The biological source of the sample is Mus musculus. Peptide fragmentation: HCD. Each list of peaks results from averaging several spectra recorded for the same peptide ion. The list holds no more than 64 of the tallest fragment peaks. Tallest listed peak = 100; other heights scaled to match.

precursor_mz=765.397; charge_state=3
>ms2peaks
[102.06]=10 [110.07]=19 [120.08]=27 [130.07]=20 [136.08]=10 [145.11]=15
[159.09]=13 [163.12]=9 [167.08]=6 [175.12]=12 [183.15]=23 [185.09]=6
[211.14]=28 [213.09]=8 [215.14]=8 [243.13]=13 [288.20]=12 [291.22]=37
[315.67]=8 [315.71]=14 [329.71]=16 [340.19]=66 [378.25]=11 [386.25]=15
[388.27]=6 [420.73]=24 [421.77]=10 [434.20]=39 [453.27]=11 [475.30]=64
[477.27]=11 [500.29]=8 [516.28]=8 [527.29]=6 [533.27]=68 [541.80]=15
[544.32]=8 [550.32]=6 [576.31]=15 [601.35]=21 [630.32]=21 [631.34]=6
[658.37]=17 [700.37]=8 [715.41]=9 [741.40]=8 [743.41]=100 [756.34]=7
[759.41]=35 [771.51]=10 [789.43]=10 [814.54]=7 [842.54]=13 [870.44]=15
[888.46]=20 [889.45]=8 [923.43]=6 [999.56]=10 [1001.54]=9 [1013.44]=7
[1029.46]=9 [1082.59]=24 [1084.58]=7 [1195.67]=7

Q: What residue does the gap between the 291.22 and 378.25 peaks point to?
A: A gap of 87.03 fits serine (S), residue mass 87.03.

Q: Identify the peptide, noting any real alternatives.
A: [iTRAQ4plex]-SSDVPLPLELLETGGS[Phospho]PSK[iTRAQ4plex]
Estimated probability: 99%
Also possible: none

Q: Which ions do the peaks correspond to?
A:
E immonium: 102.06
whole tag: 145.11
PS-H2O internal: 167.08
PL-CO internal: 183.15
PS internal: 185.09
PL internal: 211.14
LE-CO internal: 215.14
LE internal: 243.13
y1: 291.22
PLE internal: 340.19
y2: 378.25
b3: 434.20
LPLE internal: 453.27
y3: 475.30
b4: 533.27
y4-H3PO4: 544.32
PLPLE internal: 550.32
y5-H3PO4: 601.35
b5: 630.32
y6-H3PO4: 658.37
a6: 715.41
b6: 743.41
y6: 756.34
y8-H3PO4: 888.46
y9-H3PO4: 1001.54
b9: 1082.59
b10: 1195.67

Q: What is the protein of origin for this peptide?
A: Serine/threonine-protein kinase Nek1 (Nek1, P51954), residues 603 to 621.

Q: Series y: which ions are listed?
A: y1, y2, y3 and y6.